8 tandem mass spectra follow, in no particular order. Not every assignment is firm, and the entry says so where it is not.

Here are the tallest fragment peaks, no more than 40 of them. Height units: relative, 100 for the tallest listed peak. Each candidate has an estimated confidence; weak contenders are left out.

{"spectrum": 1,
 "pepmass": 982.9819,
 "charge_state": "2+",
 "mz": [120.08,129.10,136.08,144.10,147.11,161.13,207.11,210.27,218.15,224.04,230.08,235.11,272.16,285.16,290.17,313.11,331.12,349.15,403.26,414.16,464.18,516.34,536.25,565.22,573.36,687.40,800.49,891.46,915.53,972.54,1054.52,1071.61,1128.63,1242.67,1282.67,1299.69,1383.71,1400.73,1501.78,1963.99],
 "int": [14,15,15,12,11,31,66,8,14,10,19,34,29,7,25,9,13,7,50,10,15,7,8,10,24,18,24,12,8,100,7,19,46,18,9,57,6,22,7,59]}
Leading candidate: SFNDTTGNGVGDLNGIIE(me)K
Estimated probability: 0.90
Other possibilities: -
Monoisotopic mass: 1963.9487 Da
Share of listed intensity explained: 78%
Bonds covered: 16 of 18
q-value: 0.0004
Measured neutral mass: 1963.949 Da
Order not fixed by the main ion series: S1-F2, G11-D12
Peak annotations: y1 147.11, y2 290.17, y3 403.26, y4 516.34, y5 573.36, y6 687.40, y7 800.49, y9 972.54, y10 1071.61, y11 1128.63, y12 1242.67, y13 1299.69, y14 1400.73, y15 1501.78, b2 235.11, b3 349.15, b4 464.18, b5 565.22, y1-18 129.10, y2-18 272.16, y13-17 1282.67, y14-17 1383.71, a2 207.11, internal-ND 230.08, internal-LNG 285.16, internal-NDT-18 313.11, internal-NDT 331.12, F immonium 120.08

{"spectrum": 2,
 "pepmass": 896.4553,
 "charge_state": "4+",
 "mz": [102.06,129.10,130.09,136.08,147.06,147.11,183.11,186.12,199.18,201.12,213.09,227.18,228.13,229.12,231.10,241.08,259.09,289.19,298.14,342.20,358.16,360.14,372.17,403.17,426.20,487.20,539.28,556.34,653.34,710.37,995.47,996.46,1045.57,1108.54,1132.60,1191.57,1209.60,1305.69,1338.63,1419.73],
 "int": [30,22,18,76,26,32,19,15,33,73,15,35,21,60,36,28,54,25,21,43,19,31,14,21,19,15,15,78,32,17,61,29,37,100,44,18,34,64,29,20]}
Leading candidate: unidentified
Measured neutral mass: 3581.792 Da

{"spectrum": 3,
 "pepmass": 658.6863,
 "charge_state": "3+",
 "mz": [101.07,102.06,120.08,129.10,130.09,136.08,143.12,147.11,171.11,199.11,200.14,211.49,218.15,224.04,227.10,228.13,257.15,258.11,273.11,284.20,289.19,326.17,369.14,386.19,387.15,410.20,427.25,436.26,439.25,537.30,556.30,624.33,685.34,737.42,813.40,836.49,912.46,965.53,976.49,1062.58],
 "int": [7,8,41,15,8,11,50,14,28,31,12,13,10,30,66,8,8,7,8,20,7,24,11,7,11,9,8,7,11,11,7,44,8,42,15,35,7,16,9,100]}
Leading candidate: AVLE(me)EEQVPEVLSTFAAK
Estimated probability: 0.75
Other possibilities: AVLEE(me)EQVPEVLSTFAAK (prob. 0.10)
Measured neutral mass: 1973.037 Da
Peak annotations, taking the likeliest candidate: y1 147.11, y2 218.15, y3 289.19, y4 436.26, y5 537.30, y6 624.33, y7 737.42, y8 836.49, y9 965.53, y10 1062.58, b2 171.11, b3 284.20, b4 427.25, b5 556.30, b6 685.34, b7 813.40, b8 912.46, y1-18 129.10, y1-17 130.09, y2-18 200.14, a2 143.12, internal-PE-28 199.11, internal-PE 227.10, internal-QV 228.13, internal-LE(me) 257.15, internal-EQ 258.11, internal-E(me)E 273.11, internal-VPE 326.17, internal-EEQ-18 369.14, internal-LE(me)E 386.19, internal-EEQ 387.15, internal-PEVL 439.25, Q immonium 101.07, E immonium 102.06, F immonium 120.08

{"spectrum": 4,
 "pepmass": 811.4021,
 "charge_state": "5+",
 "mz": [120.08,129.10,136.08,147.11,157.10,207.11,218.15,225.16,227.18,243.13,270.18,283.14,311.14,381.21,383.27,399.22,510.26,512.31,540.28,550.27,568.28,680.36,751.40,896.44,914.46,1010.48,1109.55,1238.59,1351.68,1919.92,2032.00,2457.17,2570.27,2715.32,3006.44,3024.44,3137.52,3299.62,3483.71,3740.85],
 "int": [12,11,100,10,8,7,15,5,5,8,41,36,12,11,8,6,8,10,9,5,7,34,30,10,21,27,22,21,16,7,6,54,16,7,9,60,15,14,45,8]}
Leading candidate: YFTGVPSPVKRPEDTDMVIFRENTEDIYAGIEYAK with an M+2 precursor
Estimated probability: 0.90
Other possibilities: -
Monoisotopic mass: 4049.9721 Da
Share of listed intensity explained: 65%
Bonds covered: 12 of 34
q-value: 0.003
Measured neutral mass: 4051.974 Da (M+2 peak)
Order not fixed by the main ion series: Y1-F2, T3-V5, P6-S7, P8-V18, I19-D26, G30-I31
Peak annotations: y1 147.11, y2 218.15, y3 381.21, y4 510.26, y6 680.36, y7 751.40, y8 914.46, y17 2032.00, y28 3299.62, y30 3483.71, y33 3740.85, b2 311.14, b5 568.28, b26 3024.44, b27 3137.52, y1-18 129.10, b5-18 550.27, b26-18 3006.44, a2 283.14, a5 540.28, internal-GV 157.10, internal-IE 243.13, F immonium 120.08, Y immonium 136.08

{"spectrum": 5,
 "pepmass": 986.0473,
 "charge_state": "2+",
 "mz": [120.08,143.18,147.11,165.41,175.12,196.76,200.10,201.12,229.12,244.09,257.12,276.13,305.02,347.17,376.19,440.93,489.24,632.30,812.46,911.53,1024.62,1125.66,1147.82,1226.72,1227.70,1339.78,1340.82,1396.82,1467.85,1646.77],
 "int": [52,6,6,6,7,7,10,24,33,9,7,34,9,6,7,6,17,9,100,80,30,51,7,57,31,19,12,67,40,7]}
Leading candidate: DLFQAGLTTIVPIIGGGE(me)R
Estimated probability: 0.85
Other possibilities: -
Monoisotopic mass: 1970.0837 Da
Share of listed intensity explained: 86%
Bonds covered: 12 of 18
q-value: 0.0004
Measured neutral mass: 1970.080 Da
Order not fixed by the main ion series: D1-L2, P12-I14, G15-E18
Peak annotations: y1 175.12, y5 489.24, y8 812.46, y9 911.53, y10 1024.62, y11 1125.66, y12 1226.72, y13 1339.78, y14 1396.82, y15 1467.85, b2 229.12, b3 376.19, b6 632.30, a2 201.12, internal-QA 200.10, internal-QAG 257.12, internal-FQ 276.13, internal-FQA 347.17, F immonium 120.08

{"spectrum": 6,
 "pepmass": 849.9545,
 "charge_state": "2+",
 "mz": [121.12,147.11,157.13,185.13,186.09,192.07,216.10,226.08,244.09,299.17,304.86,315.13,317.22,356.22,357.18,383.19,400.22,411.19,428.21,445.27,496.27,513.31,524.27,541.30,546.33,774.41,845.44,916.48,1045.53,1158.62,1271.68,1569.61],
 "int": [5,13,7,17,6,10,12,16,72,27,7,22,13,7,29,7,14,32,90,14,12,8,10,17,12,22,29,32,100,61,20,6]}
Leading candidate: no confident match
Measured neutral mass: 1697.894 Da

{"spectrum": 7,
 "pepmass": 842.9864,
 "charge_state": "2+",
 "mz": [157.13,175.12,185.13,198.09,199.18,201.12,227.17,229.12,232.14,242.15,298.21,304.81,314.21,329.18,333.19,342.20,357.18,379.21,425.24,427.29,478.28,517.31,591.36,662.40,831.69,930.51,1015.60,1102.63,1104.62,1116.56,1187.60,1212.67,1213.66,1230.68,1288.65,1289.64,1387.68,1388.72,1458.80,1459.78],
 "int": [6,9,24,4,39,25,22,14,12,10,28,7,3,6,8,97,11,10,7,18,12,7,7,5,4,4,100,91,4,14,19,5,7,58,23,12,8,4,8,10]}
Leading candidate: LLDIQSPE(me)LAIVFGR
Estimated probability: 0.85
Other possibilities: -
Monoisotopic mass: 1683.9560 Da
Share of listed intensity explained: 81%
Bonds covered: 11 of 14
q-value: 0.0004
Measured neutral mass: 1683.958 Da
Order not fixed by the main ion series: P7-L9
Peak annotations: y1 175.12, y2 232.14, y3 379.21, y4 478.28, y5 591.36, y6 662.40, y9 1015.60, y10 1102.63, y11 1230.68, y13 1458.80, b2 227.17, b3 342.20, y11-18 1212.67, y11-17 1213.66, a2 199.18, a3 314.21, internal-LA-28 157.13, internal-LA 185.13, internal-LD-28 201.12, internal-LD 229.12, internal-IQ 242.15, internal-LAI 298.21, internal-IQS 329.18, internal-DIQ 357.18, internal-PE(me)LA 425.24

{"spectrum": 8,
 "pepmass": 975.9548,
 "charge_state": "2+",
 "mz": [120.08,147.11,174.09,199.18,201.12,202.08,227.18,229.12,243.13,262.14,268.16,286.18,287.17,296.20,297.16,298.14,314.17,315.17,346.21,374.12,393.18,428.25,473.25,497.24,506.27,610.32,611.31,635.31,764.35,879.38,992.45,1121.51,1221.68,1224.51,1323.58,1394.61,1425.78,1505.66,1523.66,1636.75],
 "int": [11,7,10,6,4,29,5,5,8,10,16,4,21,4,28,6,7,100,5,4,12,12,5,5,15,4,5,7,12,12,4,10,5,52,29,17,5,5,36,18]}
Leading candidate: NSLIEAVCELDEELMDK
Estimated probability: 0.90
Other possibilities: -
Measured neutral mass: 1949.895 Da
Peak annotations: y1 147.11, y2 262.14, y3 393.18, y4 506.27, y5 635.31, y6 764.35, y7 879.38, y8 992.45, y9 1121.51, y10 1224.51, y11 1323.58, y12 1394.61, y13 1523.66, y14 1636.75, b2 202.08, b3 315.17, b4 428.25, y13-18 1505.66, b3-18 297.16, b3-17 298.14, b6-18 610.32, b6-17 611.31, a2 174.09, a3 287.17, internal-LI-28 199.18, internal-SL 201.12, internal-LI 227.18, internal-LD 229.12, internal-IE 243.13, internal-IEA 314.17, internal-DEE 374.12

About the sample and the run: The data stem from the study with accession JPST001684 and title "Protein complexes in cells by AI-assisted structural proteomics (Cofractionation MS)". Organism of origin: Bacillus subtilis subsp. subtilis str. 168. The protease used was trypsin. Spectra were acquired on Q Exactive.